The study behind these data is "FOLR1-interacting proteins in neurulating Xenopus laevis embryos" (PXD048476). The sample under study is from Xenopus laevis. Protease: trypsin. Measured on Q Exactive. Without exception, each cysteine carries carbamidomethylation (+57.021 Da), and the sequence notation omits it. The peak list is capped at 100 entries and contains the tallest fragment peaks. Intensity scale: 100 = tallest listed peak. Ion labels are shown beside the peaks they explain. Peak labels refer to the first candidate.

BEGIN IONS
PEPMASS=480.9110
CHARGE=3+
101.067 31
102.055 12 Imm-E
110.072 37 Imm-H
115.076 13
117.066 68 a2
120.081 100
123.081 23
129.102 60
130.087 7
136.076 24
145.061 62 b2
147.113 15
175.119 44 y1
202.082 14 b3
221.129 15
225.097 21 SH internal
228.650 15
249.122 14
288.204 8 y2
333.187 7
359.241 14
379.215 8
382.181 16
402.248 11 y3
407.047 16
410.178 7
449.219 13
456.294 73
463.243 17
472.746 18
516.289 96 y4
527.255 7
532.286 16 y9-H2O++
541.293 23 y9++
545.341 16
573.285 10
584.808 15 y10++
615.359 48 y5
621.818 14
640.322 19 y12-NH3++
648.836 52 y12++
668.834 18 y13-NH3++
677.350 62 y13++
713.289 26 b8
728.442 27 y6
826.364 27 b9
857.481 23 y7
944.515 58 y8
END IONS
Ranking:
  SGGASHSELVNNLR (secure)
Mods: none; Chemical formula: C58H97N21O22; Explained intensity: 59%; Cleavages seen: 13 of 13; Neutral mass: 1439.711 Da; Residues whose order the peaks leave open: none